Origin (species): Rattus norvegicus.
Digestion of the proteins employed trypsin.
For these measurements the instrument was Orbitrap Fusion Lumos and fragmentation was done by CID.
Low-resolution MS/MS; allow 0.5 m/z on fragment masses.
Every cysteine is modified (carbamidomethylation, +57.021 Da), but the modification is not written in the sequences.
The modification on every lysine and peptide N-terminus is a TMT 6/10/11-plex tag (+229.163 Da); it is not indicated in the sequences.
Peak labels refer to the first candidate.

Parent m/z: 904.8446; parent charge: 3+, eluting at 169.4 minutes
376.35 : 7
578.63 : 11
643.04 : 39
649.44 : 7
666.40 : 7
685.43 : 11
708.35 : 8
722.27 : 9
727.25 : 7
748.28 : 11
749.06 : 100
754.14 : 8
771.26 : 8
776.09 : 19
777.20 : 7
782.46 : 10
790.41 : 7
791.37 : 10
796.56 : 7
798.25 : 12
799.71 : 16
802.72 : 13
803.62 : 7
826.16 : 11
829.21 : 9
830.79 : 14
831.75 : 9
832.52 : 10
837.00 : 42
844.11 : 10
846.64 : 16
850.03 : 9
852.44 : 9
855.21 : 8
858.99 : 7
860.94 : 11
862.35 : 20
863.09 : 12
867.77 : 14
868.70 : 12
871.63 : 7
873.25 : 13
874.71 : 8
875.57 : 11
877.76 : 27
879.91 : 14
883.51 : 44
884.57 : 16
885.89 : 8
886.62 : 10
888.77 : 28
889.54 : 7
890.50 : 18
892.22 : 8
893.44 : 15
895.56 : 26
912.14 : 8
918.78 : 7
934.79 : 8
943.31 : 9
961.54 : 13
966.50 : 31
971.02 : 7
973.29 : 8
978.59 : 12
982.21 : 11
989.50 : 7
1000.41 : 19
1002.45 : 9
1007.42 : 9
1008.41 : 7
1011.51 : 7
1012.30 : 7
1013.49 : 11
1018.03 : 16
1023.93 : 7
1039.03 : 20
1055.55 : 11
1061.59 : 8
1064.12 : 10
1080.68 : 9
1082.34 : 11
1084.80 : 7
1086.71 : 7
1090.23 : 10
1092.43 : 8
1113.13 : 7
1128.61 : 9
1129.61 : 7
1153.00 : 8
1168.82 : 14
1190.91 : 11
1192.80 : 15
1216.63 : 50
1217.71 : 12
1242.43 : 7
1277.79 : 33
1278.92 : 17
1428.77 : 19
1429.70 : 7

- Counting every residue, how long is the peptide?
  Its length is 23 residues.

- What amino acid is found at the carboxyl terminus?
  That is arginine (R).

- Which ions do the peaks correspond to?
  749.06 (b9(2+)), 1216.63 (y14), 643.04 (b7(2+)), 1428.77 (y16), 890.50 (y10), 1018.03 (b15(2+)), 1192.80 (y22(2+)), 961.54 (b14(2+)), 1217.71 (y14 M+1), 578.63 (b6(2+)), 685.43 (b4), 1064.12 (y20(2+)), 1090.23 (b17(2+)), 791.37 (y9), 1128.61 (y21(2+)), 912.14 (b13(2+)), 1061.59 (b16(2+)), 989.50 (y11), 666.40 (y15(2+)), 1429.70 (y16 M+1)

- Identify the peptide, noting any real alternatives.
  VQEVLKEPDGGLVVLSGGGTSGR
Confidence: near certain, 99%
Competing matches: -

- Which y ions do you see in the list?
  y9, y10, y11, y14, y15, y16, y20, y21 and y22.